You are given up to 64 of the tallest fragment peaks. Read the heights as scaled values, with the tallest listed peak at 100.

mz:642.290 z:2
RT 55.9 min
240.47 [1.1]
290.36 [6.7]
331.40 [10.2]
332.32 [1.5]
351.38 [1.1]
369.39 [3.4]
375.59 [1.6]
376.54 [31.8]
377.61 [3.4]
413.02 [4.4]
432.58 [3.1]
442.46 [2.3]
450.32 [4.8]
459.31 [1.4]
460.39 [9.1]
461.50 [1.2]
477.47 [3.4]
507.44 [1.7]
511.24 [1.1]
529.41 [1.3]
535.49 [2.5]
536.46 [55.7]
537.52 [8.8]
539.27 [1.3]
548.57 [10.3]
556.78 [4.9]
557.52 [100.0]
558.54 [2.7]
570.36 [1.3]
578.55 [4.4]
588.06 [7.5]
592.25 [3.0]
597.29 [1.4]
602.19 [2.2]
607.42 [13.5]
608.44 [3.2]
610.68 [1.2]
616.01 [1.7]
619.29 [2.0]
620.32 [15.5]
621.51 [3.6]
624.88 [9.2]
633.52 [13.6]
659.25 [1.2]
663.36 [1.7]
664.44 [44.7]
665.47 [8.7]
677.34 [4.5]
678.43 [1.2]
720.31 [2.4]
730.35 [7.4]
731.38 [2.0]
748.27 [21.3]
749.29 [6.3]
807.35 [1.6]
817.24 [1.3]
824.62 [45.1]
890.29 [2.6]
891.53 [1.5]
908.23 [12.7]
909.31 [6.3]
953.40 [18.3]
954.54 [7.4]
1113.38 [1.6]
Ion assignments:
  331.40 b3
  376.54 y1
  377.61 y1 isotope
  413.02 y5^2
  442.46 b4-H2O
  460.39 b4
  461.50 b4 isotope
  477.47 y6^2
  536.46 y2
  537.52 y2 isotope
  548.57 y7-H2O^2
  557.52 y7^2
  592.25 a5
  602.19 b5-H2O
  607.42 y3
  608.44 y3 isotope
  620.32 b5
  621.51 b5 isotope
  633.52 prec-H2O^2
  664.44 y4
  665.47 y4 isotope
  677.34 b6
  678.43 b6 isotope
  720.31 a7
  730.35 b7-H2O
  731.38 b7-H2O isotope
  748.27 b7
  749.29 b7 isotope
  824.62 y5
  890.29 b8-H2O
  908.23 b8
  909.31 b8 isotope
  953.40 y6
  954.54 y6 isotope
Peptide candidates:
  GIC[Carbamidomethyl]EC[Carbamidomethyl]GAC[Carbamidomethyl]K[TMT6plex] - firm
PTMs: carbamidomethylation on C3, carbamidomethylation on C5, carbamidomethylation on C8 and a TMT 6/10/11-plex tag on K9
Elemental formula: C47[13C]4H87N14[15N]O17S3
Explained intensity: 86%
Bond coverage: 7 of 8
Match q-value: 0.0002
Protein: Integrin beta-1 (Itgb1, P09055)
Residues: 611-619
Species: Mus musculus
Measured neutral mass: 1282.565 Da
Order taken from the database: G1-I2

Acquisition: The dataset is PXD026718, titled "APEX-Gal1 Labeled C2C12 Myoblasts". Taxon: Mus musculus. Recorded for this sample: strain: C2C12; material: myoblast cells; treatment: APEX-galectin-1 proximity labeling; extract: streptavidin enrichment of biotinylated proteins. For digestion, trypsin was used. Spectra were recorded on Orbitrap Fusion using CID fragmentation. Expect fragment mass errors of up to 0.5 m/z.